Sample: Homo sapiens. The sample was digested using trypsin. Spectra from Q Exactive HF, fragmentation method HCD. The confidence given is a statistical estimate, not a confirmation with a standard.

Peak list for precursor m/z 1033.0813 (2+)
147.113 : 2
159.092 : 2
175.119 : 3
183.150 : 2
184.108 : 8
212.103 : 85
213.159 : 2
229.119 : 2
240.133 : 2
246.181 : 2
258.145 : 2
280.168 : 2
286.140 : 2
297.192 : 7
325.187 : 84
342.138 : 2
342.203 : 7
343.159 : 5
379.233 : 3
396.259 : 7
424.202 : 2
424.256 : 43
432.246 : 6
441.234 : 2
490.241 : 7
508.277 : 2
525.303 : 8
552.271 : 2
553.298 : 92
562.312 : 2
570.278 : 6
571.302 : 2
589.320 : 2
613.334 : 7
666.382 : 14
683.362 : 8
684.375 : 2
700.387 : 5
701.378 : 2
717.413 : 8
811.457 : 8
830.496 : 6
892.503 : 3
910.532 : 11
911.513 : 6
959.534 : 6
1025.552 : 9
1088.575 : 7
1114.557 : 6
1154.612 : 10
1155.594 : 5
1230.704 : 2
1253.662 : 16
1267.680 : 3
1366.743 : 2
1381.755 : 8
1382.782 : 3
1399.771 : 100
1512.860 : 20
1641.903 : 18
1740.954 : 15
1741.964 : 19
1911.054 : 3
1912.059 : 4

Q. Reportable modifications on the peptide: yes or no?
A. Yes: carbamidomethylation on the N-terminus.

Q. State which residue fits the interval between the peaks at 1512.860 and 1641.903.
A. For a gap of 129.043, the match is glutamate (E), with residue mass 129.043.

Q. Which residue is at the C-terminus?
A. Lysine, symbol K.

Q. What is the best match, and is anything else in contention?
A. [Carbamidomethyl]-PGIVELPTLEELKVDEVK
Posterior probability: 0.90
Lower-ranked matches: none

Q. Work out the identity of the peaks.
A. 1399.771 -> y12, 553.298 -> b5, 212.103 -> b2, 325.187 -> b3, 424.256 -> b4, 1512.860 -> y13, 1741.964 -> y15 isotope, 1641.903 -> y14, 1740.954 -> y15, 666.382 -> b6, 525.303 -> a5, 717.413 -> y6, 683.362 -> internal-PTLEEL, 1381.755 -> y12-H2O, 184.108 -> a2, 396.259 -> a4, 1088.575 -> y9, 342.203 -> internal-IVE, 297.192 -> a3, 830.496 -> y7, 570.278 -> internal-PTLEE, 959.534 -> y8, 700.387 -> y12++, 1912.059 -> y17 isotope, 1911.054 -> y17, 229.119 -> internal-VE, 589.320 -> y5, 246.181 -> y2, 213.159 -> internal-IV, 147.113 -> y1, 441.234 -> internal-ELPT